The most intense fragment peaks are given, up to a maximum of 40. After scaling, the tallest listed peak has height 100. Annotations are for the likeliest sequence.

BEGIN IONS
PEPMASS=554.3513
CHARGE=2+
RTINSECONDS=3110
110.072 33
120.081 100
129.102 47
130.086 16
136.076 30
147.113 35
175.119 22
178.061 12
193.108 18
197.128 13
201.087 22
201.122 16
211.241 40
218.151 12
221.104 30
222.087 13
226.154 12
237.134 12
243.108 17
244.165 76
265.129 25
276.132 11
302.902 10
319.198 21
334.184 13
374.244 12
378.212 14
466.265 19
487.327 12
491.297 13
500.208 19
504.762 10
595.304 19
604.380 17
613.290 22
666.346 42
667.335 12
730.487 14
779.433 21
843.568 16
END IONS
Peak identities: {"147.11": "y(1)", "244.17": "y(2)", "730.49": "y(6)", "843.57": "y(7)", "265.13": "b(2)", "378.21": "b(3)", "491.30": "b(4)", "604.38": "b(5)", "129.10": "y(1)-H2O", "130.09": "y(1)-NH3", "226.15": "y(2)-H2O", "237.13": "a(2)", "374.24": "internal-LLF", "487.33": "internal-ILLF", "110.07": "H immonium", "120.08": "F immonium"}
Putative peptide: (+26)-THILLFLPK
Conf.: 0.85
Modified residues: an acetaldehyde adduct on the N-terminus
Theoretical neutral mass: 1106.6852 Da
Precursor mass error: +2.6 ppm
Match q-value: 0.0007
From protein: Protein disulfide-isomerase (P4HB, P07237)
Position in protein: 255-263

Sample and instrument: The sample material stems from Homo sapiens. Sample conditions: extract: 3-10 kDa ultrafiltration fraction. Proteins were proteolysed with trypsin. Note that the data were acquired on Orbitrap Fusion Lumos with HCD fragmentation.